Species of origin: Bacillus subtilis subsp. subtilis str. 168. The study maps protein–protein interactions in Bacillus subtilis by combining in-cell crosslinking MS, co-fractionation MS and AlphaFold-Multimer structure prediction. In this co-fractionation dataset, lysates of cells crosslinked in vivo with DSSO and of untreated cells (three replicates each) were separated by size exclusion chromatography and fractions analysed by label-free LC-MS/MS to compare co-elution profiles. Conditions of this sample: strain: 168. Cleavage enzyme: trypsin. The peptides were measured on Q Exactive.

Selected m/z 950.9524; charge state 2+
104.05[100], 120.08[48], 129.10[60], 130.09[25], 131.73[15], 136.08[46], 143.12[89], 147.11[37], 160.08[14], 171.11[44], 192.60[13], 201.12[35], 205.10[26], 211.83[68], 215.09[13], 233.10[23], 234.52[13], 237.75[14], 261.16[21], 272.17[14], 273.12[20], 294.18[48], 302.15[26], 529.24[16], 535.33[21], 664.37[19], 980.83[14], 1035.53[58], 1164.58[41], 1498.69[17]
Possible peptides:
1. GIMTGNYEEEIEQLFK: 99%
Theoretical neutral mass: 1899.8924 Da
From protein: Methylthioribose-1-phosphate isomerase (mtnA, O31662)
Protein positions: 333-348
Taxon: Bacillus subtilis
Observed mass: 1899.890 Da
Order taken from the database: G1-I2, G5-Y7, E9-I11, Q13-L14
Peaks accounted for: 104.05 -> immonium M, 120.08 -> immonium F, 129.10 -> y1-H2O, 130.09 -> y1-NH3, 136.08 -> immonium Y, 143.12 -> a2, 147.11 -> y1, 171.11 -> b2, 205.10 -> int MT-CO, 215.09 -> int MT-H2O, 233.10 -> int MT, 261.16 -> int LF, 273.12 -> int TGN, 294.18 -> y2, 302.15 -> b3, 535.33 -> y4, 664.37 -> y5, 1035.53 -> y8, 1164.58 -> y9, 1498.69 -> y12